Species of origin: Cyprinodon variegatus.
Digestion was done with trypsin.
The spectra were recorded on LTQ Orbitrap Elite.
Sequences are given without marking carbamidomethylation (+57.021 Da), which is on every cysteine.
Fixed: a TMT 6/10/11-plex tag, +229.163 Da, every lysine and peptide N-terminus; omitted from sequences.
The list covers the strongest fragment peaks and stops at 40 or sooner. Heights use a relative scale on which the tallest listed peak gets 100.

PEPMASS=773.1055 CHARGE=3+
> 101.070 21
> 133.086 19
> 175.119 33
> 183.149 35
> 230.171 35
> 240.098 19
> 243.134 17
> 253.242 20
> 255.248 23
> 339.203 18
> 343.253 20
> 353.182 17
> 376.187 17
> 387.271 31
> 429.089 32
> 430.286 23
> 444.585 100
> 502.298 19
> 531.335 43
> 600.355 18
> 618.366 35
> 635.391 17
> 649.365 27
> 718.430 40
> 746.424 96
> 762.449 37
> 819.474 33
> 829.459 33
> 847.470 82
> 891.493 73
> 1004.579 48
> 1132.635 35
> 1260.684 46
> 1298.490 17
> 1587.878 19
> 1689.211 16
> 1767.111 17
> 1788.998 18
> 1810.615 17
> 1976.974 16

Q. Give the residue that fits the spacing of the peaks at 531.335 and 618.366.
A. Observed 87.031, residue mass 87.032, matched to serine (S).

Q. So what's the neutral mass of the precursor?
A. It comes to 2316.295 Da, via (m/z − 1.00728) × 3.

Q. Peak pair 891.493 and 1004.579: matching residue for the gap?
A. The difference is 113.086, which corresponds to leucine or isoleucine (L/I), residue mass 113.084.

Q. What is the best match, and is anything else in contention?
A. LSTSQTPLQQIELFDLVR
P(correct): 0.99

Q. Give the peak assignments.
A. 101.070: immonium Q, 175.119: y1, 230.171: whole tag, 243.134: internal IE, 339.203: internal PLQ, 343.253: b1, 376.187: internal LFD, 387.271: y3, 430.286: b2, 502.298: y4, 531.335: b3, 600.355: b4-18, 618.366: b4, 649.365: y5, 718.430: a5, 746.424: b5, 762.449: y6, 819.474: a6, 829.459: b6-18, 847.470: b6, 891.493: y7, 1004.579: y8, 1132.635: y9, 1260.684: y10

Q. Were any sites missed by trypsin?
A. Missed cleavages: none.

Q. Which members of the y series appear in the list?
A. y1, y3, y4, y5, y6, y7, y8, y9 and y10.